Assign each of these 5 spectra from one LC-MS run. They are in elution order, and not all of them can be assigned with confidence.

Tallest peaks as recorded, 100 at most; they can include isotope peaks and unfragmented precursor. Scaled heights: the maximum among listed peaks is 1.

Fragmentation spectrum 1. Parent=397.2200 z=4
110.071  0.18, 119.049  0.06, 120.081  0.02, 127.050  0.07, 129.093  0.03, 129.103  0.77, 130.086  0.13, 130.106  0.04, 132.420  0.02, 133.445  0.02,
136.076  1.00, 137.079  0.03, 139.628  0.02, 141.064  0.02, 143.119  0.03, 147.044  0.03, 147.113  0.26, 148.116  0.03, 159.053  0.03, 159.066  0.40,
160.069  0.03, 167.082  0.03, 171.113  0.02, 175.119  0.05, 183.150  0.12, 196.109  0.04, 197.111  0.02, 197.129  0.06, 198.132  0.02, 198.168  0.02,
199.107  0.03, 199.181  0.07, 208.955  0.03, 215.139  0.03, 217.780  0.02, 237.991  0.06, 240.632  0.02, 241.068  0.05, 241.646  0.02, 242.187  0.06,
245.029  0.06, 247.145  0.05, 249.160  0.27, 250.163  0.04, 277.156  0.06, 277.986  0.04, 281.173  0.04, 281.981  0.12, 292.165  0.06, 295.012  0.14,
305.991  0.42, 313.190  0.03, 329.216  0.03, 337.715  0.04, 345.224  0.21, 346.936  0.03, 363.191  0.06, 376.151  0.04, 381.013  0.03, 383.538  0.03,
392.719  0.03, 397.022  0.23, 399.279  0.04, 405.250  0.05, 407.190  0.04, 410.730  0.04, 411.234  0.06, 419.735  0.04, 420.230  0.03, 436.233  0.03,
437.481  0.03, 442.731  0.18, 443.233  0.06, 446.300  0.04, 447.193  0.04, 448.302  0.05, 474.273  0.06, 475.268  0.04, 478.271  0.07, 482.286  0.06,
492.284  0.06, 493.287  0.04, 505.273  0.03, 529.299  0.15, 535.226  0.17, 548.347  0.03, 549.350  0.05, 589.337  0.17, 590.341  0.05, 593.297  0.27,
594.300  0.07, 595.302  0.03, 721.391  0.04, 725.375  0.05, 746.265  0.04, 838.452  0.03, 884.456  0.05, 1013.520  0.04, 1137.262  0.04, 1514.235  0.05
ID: YLKSPIYKDM[Oxidation]LAK
Posterior probability: 90%
Mods: oxidation on M10
Molecular formula: C74H120N16O20S
Calculated mass: 1584.8586 Da
Precursor mass error: -4.8 ppm
Cleavages seen: 9 of 12
Ions assigned:
  136.076 imm(Y)
  129.103 y(1)-H2O
  249.160 a(2)
  593.297 y(5)
  147.113 y(1)
  442.731 y(7)^2
  589.337 b(5)
  529.299 y(5)-CH4SO
  130.086 y(1)-NH3
  594.300 y(5) M+1
  478.271 y(4)
  492.284 b(4)
  443.233 y(7)^2 M+1
  474.273 b(4)-H2O
  277.156 b(2)
  405.250 b(3)
  590.341 b(5) M+1
  884.456 y(7)
  721.391 y(6)
  407.190 YKD internal
  410.730 y(7)-CH4SO^2
  376.151 DM[Oxidation]L internal
  130.106 y(1)-H2O M+1
  493.287 b(4) M+1
  250.163 a(2) M+1
  447.193 DM[Oxidation]LA internal
  137.079 imm(Y) M+1
  313.190 KSP internal
  595.302 y(5) M+2
  329.216 LKS internal
  392.719 p-H2O^4
  148.116 y(1) M+1

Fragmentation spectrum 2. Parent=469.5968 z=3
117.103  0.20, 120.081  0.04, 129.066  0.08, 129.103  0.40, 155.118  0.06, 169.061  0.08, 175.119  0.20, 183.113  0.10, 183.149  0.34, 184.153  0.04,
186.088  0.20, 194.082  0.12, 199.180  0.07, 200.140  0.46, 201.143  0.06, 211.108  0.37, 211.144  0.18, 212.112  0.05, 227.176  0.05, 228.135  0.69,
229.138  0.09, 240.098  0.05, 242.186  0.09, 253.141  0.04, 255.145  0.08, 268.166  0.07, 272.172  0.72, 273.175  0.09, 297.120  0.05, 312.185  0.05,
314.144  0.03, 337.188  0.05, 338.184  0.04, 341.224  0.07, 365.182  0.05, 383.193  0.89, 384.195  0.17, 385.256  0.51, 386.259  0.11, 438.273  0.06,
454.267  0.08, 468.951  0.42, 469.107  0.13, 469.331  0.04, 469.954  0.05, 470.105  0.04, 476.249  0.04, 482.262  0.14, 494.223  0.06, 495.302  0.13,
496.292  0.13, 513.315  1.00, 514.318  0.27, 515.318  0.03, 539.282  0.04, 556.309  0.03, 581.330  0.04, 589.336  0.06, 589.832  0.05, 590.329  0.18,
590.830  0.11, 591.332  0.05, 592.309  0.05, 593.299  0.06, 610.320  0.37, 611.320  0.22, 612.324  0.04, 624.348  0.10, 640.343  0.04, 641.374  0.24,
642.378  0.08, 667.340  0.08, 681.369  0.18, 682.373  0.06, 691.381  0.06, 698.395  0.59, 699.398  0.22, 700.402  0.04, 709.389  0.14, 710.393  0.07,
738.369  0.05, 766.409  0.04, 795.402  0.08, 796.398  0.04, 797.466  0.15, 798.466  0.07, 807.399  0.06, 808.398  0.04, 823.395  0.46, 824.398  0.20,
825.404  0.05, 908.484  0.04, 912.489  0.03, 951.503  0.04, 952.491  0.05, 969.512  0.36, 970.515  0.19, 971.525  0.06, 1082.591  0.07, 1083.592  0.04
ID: VQPLGDVGQQLPR
Posterior probability: 99%
Mods: none
Molecular formula: C61H103N19O19
Calculated mass: 1405.7678 Da
Precursor mass error: +0.6 ppm
Cleavages seen: 11 of 12
Ions assigned:
  513.315 y(4)
  383.193 PLGD internal
  272.172 y(2)
  228.135 b(2)
  698.395 y(6)
  385.256 y(3)
  200.140 a(2)
  211.108 b(2)-NH3
  610.320 b(6)
  969.512 y(9)
  183.149 PL-CO internal
  514.318 y(4) M+1
  641.374 y(5)
  611.320 b(6) M+1
  699.398 y(6) M+1
  186.088 GQ internal
  175.119 y(1)
  970.515 y(9) M+1
  211.144 PL internal
  590.329 y(11)^2
  681.369 y(6)-NH3
  384.195 PLGD internal M+1
  797.466 y(7)
  709.389 b(7)
  482.262 PLGDV internal
  495.302 y(4)-H2O
  496.292 y(4)-NH3
  386.259 y(3) M+1
  590.830 y(11)^2 M+1
  624.348 y(5)-NH3
  273.175 y(2) M+1
  229.138 b(2) M+1
  255.145 y(2)-NH3
  642.378 y(5) M+1
  1082.591 y(10)
  710.393 b(7) M+1
  798.466 y(7) M+1
  268.166 PLG internal
  691.381 b(7)-H2O
  201.143 a(2) M+1
  682.373 y(6)-NH3 M+1
  438.273 b(4)
  593.299 b(6)-NH3
  971.525 y(9) M+2
  591.332 y(11)^2 M+2
  212.112 b(2)-NH3 M+1
  592.309 b(6)-H2O
  952.491 y(9)-NH3
  539.282 PLGDVG internal
  184.153 PL-CO internal M+1
  951.503 y(9)-H2O
  766.409 b(8)
  612.324 b(6) M+2
  700.402 y(6) M+2
  476.249 y(9)-H2O^2
  1083.592 y(10) M+1
  912.489 y(8)
  515.318 y(4) M+2
  314.144 GQQ internal

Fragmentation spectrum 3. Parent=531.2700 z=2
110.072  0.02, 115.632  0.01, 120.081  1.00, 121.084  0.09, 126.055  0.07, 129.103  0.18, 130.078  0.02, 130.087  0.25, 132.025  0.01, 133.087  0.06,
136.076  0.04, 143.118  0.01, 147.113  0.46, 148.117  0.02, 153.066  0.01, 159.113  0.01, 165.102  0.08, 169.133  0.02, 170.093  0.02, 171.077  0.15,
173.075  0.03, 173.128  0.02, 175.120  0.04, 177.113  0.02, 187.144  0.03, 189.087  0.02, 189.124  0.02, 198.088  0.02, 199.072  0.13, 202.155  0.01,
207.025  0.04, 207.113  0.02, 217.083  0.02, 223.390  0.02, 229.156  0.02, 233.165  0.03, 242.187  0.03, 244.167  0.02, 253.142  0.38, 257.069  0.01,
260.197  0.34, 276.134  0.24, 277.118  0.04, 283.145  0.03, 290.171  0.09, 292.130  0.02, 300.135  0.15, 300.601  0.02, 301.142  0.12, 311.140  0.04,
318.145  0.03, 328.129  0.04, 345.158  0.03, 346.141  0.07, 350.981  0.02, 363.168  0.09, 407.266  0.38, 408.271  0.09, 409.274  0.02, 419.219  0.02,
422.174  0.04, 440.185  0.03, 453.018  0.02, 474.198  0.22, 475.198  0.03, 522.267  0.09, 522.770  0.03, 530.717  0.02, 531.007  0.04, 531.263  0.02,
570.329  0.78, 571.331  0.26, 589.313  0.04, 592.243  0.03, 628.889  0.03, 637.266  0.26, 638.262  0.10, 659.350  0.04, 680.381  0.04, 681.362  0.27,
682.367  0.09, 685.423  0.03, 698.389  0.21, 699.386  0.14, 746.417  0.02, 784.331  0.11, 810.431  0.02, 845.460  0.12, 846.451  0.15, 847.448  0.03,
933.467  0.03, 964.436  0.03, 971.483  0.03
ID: Q[Deamidated]SFQYFLK
Posterior probability: 99%
Mods: deamidation on Q1
Molecular formula: C52H72N10O14
Calculated mass: 1060.5229 Da
Precursor mass error: +2.4 ppm
Cleavages seen: 6 of 7
Ions assigned:
  120.081 imm(F)
  570.329 y(4)
  147.113 y(1)
  407.266 y(3)
  260.197 y(2)
  681.362 y(5)-NH3
  637.266 b(5)-H2O
  571.331 y(4) M+1
  130.087 y(1)-NH3
  276.134 FQ internal
  474.198 b(4)-H2O
  698.389 y(5)
  129.103 y(1)-H2O
  199.072 b(2)-H2O
  845.460 y(6)
  784.331 b(6)-H2O
  363.168 SFQ internal
  121.084 imm(F) M+1
  522.267 p-H2O^2
  682.367 y(5)-NH3 M+1
  408.271 y(3) M+1
  346.141 b(3)-H2O
  311.140 YF internal
  136.076 imm(Y)
  242.187 y(2)-H2O
  522.770 p-H2O^2 M+1
  475.198 b(4)-H2O M+1
  283.145 YF-CO internal
  345.158 SFQ-H2O internal
  217.083 b(2)
  409.274 y(3) M+2
  189.087 a(2)
  292.130 QY internal
  148.117 y(1) M+1

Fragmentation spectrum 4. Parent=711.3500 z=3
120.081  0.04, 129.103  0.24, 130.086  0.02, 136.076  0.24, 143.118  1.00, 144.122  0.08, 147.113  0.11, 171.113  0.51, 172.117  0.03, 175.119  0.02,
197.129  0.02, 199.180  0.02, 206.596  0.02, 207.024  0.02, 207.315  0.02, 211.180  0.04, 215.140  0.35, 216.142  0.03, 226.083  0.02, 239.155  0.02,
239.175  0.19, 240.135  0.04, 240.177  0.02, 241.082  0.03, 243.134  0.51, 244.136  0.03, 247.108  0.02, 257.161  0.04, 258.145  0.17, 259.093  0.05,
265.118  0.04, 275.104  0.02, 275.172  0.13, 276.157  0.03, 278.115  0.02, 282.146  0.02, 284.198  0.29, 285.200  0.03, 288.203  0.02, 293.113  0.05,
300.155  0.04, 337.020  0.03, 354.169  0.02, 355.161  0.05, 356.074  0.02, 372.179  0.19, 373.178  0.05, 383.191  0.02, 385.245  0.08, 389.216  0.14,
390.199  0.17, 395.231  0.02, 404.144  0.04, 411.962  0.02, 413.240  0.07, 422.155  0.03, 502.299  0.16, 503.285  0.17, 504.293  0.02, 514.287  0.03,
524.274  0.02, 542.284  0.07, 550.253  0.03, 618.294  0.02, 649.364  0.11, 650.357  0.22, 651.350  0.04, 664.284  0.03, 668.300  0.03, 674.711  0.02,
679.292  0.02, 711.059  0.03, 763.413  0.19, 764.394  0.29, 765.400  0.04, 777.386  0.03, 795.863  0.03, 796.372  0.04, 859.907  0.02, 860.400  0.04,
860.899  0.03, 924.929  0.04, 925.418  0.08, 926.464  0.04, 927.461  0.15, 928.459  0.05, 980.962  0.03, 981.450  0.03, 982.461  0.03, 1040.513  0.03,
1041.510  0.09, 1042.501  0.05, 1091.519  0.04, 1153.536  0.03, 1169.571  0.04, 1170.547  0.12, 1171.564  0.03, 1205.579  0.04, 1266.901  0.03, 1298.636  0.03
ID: GILEEYEKENYNFLN[Deamidated]QK
Posterior probability: 60%
Competing matches: GILEEYEKENYN[Deamidated]FLNQK 25%; something unlisted 15%
The doubt is over which residue is modified.
Ions assigned (first sequence):
  143.118 a(2)
  171.113 b(2)
  243.134 LE internal
  215.140 LE-CO internal
  764.394 y(6)
  284.198 b(3)
  129.103 y(1)-H2O
  136.076 imm(Y)
  650.357 y(5)
  372.179 LEE internal
  503.285 y(4)
  258.145 y(2)-NH3
  390.199 y(3)
  927.461 y(7)
  275.172 y(2)
  1170.547 y(9)
  147.113 y(1)
  1041.510 y(8)
  144.122 a(2) M+1
  385.245 a(4)
  542.284 b(5)
  413.240 b(4)
  293.113 EY internal
  928.459 y(7) M+1
  259.093 EE internal
  404.144 EEY-H2O internal
  257.161 y(2)-H2O
  120.081 imm(F)
  924.929 y(14)^2
  765.400 y(6) M+1
  1091.519 b(9)
  860.400 y(13)^2
  265.118 EY-CO internal
  1205.579 b(10)
  550.253 EYEK internal
  860.899 y(13)^2 M+1
  241.082 EE-H2O internal
  514.287 a(5)
  285.200 b(3) M+1
  244.136 LE internal M+1
  422.155 EEY internal
  981.450 y(15)^2
  1298.636 y(10)
  172.117 b(2) M+1
  216.142 LE-CO internal M+1
  395.231 b(4)-H2O
  504.293 y(4) M+1
  524.274 b(5)-H2O
  278.115 NY internal
  275.104 EY-H2O internal
  354.169 LEE-H2O internal
  130.086 y(1)-NH3

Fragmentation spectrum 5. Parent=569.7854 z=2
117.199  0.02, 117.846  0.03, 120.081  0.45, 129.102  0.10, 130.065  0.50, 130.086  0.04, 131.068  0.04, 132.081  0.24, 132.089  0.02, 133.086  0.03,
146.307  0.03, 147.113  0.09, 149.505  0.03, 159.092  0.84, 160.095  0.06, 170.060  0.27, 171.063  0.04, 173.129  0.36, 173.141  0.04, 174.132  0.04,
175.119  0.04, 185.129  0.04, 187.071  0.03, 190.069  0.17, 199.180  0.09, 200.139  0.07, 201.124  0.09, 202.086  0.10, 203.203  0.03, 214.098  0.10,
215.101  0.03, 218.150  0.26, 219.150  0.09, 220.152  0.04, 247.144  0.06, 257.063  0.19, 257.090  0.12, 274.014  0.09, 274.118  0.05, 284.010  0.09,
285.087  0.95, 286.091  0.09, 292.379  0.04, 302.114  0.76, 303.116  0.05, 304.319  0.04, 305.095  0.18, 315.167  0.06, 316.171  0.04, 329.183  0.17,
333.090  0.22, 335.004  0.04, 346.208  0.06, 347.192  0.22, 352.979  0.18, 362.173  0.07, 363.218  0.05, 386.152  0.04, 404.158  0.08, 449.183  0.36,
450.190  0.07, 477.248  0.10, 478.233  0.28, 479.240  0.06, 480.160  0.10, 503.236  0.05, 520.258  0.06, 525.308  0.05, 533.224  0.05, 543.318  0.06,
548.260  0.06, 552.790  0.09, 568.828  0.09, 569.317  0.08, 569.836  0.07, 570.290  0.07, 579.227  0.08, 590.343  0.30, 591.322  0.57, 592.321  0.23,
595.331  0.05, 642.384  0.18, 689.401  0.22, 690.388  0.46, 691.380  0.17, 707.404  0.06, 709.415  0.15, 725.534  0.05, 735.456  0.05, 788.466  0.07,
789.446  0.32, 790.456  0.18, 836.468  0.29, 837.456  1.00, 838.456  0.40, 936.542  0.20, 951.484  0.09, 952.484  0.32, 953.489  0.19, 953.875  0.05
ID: WDFVIMQ[Deamidated]AK
Posterior probability: 99%
Mods: deamidation on Q7
Molecular formula: C54H79N11O14S
Calculated mass: 1137.5529 Da
Precursor mass error: +3.0 ppm
Cleavages seen: 8 of 8
Ions assigned:
  837.456 y(7)
  159.092 imm(W)
  302.114 b(2)
  591.322 y(5)
  690.388 y(6)
  120.081 imm(F)
  838.456 y(7) M+1
  449.183 b(3)
  952.484 y(8)
  478.233 y(4)
  218.150 y(2)
  592.321 y(5) M+1
  347.192 y(3)
  953.489 y(8) M+1
  329.183 y(3)-H2O
  129.102 y(1)-H2O
  201.124 y(2)-NH3
  147.113 y(1)
  219.150 FV-CO internal
  362.173 DFV internal
  450.190 b(3) M+1
  200.139 y(2)-H2O
  160.095 imm(W) M+1
  479.240 y(4) M+1
  247.144 FV internal
  303.116 b(2) M+1
  274.118 a(2)
  130.086 y(1)-NH3

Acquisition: The sample analysed here came from Homo sapiens. The peptides come from proteins digested with trypsin. Fragmentation used: HCD.